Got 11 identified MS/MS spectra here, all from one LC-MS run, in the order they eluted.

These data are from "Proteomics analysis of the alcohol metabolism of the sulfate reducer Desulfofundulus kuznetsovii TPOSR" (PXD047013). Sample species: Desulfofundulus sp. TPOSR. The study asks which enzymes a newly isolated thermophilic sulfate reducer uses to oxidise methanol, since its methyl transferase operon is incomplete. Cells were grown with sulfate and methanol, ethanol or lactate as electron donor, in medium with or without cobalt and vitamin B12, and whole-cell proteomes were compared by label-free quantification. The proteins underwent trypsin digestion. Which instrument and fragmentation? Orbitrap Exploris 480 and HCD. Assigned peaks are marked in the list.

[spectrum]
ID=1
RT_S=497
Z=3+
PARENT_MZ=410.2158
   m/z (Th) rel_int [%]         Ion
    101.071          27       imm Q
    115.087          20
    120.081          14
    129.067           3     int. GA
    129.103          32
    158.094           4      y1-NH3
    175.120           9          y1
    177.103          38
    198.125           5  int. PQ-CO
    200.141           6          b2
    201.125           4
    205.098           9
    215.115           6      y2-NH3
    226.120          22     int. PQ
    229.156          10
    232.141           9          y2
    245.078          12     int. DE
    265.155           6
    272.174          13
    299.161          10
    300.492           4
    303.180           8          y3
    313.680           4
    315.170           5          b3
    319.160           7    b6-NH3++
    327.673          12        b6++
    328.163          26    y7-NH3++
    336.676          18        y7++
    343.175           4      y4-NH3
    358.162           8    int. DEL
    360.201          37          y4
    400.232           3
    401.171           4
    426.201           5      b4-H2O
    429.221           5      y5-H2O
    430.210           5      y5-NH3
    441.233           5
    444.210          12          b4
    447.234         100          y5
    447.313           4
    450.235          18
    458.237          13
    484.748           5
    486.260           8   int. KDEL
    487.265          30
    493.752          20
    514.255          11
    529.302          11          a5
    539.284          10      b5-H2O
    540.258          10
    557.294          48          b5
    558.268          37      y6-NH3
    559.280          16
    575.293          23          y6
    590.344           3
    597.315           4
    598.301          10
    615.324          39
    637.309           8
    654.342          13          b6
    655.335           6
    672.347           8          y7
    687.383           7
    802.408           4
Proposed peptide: AKDELPQSGAGR
Confidence in the match: 0.99

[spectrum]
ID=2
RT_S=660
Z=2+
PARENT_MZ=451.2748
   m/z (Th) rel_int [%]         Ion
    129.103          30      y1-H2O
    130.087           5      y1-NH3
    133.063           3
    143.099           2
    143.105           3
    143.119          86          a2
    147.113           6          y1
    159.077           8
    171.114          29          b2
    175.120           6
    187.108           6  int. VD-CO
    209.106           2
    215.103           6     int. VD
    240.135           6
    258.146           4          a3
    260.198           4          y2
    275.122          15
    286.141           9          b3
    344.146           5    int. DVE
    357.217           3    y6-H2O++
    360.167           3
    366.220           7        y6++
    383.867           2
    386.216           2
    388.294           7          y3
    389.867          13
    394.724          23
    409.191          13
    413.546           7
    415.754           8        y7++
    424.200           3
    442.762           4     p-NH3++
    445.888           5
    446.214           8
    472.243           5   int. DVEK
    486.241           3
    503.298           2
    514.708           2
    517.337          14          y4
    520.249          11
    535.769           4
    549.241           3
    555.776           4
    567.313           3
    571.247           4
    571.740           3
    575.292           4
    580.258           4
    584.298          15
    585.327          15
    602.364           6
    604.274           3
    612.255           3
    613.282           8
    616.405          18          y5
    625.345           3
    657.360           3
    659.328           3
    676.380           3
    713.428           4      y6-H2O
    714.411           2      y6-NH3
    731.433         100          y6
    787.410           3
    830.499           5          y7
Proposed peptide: AVDVEKIK
Confidence in the match: 0.99
Source protein: TldD protein (SAMN02745219_01738, A0A1M6GHM3)

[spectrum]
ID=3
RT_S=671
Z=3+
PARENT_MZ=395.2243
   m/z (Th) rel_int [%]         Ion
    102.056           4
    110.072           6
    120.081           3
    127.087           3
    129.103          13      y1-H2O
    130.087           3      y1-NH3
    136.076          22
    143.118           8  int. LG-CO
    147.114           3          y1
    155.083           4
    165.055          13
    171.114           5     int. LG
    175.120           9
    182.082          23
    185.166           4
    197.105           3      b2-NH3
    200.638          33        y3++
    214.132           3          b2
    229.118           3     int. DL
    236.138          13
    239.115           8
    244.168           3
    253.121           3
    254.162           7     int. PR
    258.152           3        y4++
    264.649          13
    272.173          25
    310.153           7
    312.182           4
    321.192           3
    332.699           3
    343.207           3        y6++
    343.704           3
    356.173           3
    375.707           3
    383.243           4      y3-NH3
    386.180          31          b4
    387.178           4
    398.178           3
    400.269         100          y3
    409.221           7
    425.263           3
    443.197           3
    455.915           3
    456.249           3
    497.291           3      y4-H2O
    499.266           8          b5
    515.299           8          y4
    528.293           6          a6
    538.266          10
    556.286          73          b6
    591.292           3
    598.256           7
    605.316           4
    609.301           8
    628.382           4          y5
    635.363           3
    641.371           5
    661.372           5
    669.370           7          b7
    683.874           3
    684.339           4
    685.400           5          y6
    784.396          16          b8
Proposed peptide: GRGDLGLDPRK
Confidence in the match: 0.99

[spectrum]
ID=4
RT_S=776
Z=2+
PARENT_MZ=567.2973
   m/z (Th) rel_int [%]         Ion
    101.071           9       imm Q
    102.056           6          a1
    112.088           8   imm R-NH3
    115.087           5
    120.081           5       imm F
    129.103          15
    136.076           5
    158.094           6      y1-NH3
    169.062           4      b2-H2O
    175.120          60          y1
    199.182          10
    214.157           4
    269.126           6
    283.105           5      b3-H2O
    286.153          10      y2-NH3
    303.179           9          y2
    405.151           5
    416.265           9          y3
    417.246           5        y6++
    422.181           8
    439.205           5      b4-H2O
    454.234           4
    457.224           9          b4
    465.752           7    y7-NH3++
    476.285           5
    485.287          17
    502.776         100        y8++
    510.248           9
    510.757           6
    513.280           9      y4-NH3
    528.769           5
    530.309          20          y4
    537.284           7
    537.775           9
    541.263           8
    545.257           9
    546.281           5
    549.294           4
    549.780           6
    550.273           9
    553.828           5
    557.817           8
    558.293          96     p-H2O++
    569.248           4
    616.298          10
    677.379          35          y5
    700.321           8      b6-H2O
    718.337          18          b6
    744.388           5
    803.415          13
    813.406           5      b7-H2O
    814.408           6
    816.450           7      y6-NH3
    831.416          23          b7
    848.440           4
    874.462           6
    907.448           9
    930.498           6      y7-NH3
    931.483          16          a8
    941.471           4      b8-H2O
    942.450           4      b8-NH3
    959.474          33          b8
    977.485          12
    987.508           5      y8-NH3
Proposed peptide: EGNRFNLQR
Confidence in the match: 0.99
Source protein: DNA helicase HerA, contains HAS-barrel and ATPase domains (SAMN02745219_03189, A0A1M6LMF1)

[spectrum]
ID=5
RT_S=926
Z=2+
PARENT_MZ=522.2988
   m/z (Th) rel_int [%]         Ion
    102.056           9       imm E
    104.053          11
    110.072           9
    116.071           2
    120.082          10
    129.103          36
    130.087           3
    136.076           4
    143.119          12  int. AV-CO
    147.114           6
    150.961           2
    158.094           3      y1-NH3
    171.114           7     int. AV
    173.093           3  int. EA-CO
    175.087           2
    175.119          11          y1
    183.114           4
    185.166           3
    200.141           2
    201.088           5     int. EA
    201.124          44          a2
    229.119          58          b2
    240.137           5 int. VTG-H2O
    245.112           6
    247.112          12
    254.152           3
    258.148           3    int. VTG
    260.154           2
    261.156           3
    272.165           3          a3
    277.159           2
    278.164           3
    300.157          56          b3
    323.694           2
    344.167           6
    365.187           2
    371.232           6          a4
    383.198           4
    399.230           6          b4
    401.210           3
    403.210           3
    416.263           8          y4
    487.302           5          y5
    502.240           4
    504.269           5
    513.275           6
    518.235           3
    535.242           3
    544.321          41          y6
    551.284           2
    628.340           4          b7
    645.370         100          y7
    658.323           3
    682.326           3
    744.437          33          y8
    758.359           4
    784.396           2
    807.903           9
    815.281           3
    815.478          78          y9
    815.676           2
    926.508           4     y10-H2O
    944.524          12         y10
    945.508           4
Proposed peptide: VEAVTGAGALR
Confidence in the match: 0.99
Source protein: Alanine--tRNA ligase (alaS, A0A1M6ID53)

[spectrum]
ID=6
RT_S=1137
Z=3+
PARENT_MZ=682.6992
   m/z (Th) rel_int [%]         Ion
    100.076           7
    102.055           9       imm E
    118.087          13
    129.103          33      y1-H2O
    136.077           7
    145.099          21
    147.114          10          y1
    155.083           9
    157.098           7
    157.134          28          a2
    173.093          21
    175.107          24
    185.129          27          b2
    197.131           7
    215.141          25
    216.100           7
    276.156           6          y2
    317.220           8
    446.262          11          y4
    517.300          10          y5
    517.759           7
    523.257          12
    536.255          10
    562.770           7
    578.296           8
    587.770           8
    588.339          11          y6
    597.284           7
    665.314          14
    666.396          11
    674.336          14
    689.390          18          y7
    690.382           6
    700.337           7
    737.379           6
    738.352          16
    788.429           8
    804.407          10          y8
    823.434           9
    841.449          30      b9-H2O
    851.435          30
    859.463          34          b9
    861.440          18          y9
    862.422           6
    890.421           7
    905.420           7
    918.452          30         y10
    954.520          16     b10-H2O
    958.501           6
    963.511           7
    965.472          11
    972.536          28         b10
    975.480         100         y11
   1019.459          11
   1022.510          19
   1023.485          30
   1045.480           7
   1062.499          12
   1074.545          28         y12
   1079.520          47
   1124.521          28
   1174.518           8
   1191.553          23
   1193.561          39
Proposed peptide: ALADSKATTIVGGGDTAAAVEK
Confidence in the match: 0.99
Source protein: Phosphoglycerate kinase (pgk, A0A1M6C497)

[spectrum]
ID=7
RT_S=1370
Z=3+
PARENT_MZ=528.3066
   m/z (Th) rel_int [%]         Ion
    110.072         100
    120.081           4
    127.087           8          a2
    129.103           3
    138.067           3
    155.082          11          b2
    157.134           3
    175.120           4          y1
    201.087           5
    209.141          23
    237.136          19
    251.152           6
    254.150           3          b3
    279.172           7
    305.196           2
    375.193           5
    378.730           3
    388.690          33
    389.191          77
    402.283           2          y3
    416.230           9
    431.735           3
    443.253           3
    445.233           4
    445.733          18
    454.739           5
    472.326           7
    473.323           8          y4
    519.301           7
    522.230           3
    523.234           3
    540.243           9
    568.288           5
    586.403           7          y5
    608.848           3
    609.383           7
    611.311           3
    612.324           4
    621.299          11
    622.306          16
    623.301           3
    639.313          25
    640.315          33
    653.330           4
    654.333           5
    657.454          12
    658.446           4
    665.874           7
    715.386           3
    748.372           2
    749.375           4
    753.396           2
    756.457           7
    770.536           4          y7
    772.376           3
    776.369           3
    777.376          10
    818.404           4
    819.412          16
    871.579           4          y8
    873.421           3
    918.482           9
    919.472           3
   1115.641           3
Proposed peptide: GPVNTNETIALAVKR
Confidence in the match: 0.90
Source protein: Pyruvate kinase C-terminal domain-containing protein (SAMN02745219_01340, A0A1M6EZQ3)

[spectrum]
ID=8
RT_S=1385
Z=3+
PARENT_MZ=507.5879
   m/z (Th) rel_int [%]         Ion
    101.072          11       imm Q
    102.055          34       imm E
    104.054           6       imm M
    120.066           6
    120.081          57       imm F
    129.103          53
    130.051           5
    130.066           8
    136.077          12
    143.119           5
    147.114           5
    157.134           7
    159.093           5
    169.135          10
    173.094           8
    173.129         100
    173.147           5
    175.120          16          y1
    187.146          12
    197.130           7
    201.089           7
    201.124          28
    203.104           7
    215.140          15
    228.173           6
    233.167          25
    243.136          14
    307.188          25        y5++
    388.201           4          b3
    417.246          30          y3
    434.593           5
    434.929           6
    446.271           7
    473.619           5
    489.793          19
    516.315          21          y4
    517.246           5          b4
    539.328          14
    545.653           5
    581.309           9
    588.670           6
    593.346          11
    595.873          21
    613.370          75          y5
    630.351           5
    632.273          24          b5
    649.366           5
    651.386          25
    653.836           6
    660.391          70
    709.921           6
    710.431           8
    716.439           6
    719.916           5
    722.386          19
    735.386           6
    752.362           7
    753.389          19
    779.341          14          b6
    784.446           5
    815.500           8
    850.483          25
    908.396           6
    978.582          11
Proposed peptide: KMQEDFEPVLER
Confidence in the match: 0.99

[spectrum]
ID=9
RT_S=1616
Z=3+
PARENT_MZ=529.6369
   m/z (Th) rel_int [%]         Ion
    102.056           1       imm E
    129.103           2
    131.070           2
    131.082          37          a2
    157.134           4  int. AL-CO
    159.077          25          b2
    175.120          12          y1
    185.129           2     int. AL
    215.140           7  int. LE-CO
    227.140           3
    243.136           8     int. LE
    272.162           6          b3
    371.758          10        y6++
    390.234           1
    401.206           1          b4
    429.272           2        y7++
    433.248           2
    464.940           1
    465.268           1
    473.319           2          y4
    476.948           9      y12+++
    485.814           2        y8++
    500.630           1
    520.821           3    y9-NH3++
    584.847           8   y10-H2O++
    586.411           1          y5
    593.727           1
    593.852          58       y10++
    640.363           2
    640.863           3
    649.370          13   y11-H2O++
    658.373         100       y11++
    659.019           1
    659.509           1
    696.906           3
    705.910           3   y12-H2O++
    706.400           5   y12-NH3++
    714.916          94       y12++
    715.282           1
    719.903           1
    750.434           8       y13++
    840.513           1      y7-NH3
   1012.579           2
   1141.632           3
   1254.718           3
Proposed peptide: SALEESIDRLGLKR
Confidence in the match: 0.99
Source protein: NAD(P)-dependent iron-only hydrogenase diaphorase component flavoprotein (SAMN02745219_01251, A0A1M6EML6)

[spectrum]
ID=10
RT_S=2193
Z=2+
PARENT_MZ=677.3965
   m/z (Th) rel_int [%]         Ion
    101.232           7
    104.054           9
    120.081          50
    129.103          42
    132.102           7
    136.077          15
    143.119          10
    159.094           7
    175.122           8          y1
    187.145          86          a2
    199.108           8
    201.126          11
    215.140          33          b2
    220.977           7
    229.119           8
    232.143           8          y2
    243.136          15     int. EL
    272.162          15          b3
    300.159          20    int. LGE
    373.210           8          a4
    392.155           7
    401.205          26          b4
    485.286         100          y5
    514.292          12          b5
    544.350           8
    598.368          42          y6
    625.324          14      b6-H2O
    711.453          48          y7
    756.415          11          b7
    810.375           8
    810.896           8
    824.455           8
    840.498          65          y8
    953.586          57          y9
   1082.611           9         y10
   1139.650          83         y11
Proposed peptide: TLGELELLPGVGR
Confidence in the match: 0.99
Source protein: Endonuclease III (nth, A0A1M6K7T0)

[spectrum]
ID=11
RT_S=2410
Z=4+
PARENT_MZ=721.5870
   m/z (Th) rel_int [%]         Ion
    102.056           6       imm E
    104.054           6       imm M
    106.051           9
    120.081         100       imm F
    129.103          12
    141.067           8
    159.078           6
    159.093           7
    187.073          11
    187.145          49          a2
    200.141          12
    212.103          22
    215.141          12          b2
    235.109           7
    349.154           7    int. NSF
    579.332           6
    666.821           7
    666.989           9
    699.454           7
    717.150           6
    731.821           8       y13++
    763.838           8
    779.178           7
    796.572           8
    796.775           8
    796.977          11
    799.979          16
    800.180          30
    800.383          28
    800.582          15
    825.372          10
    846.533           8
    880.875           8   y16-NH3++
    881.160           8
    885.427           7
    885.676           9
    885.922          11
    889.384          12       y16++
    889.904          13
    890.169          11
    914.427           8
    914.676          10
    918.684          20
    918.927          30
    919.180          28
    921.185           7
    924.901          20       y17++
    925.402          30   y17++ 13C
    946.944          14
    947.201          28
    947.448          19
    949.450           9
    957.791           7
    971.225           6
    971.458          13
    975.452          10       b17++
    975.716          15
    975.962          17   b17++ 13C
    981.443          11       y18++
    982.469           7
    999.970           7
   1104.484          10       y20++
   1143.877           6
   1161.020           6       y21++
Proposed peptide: TINSFLDMLAEADDREQNGGDHHGLQ
Confidence in the match: 0.90
Source protein: HepT-like domain-containing protein (SAMN02745219_02083, A0A1M6HQP1)